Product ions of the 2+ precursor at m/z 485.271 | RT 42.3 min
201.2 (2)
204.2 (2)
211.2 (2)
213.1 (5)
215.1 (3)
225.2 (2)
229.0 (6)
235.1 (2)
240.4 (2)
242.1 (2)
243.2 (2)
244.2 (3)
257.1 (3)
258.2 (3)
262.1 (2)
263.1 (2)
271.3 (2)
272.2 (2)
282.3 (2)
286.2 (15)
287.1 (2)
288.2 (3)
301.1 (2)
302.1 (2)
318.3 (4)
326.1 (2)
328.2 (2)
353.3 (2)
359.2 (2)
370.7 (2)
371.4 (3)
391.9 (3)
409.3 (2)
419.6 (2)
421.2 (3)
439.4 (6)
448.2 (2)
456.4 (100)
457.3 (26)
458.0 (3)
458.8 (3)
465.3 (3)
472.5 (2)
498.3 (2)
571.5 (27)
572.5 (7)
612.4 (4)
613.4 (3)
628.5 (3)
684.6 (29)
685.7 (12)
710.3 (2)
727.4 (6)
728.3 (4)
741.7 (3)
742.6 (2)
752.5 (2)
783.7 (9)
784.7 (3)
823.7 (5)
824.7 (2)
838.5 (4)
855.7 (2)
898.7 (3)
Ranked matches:
1. ADVLDPALR	98%
PTMs: none
Formula: C42H72N12O14
Explained intensity: 66%
Bond coverage: 6 of 8
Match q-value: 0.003
Precursor neutral mass: 968.527 Da
Fragment assignments: 288.2 -> y2, 456.4 -> y4, 571.5 -> y5, 684.6 -> y6, 783.7 -> y7, 898.7 -> y8, 286.2 -> b3, 271.3 -> y2-NH3, 439.4 -> y4-NH3, 258.2 -> a3, 457.3 -> y4 iso1, 572.5 -> y5 iso1, 685.7 -> y6 iso1, 784.7 -> y7 iso1

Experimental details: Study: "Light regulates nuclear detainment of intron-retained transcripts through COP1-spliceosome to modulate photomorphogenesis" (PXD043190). Species sampled: Arabidopsis thaliana. Sample conditions: genotype: DCS4 overexpression (Flag tag); treatment: immunoprecipitation bait DCS4 (Flag tag). Protease for the digest: trypsin. Fragmentation: HCD; instrument: Orbitrap Fusion. Expect fragment mass errors of up to 0.5 m/z.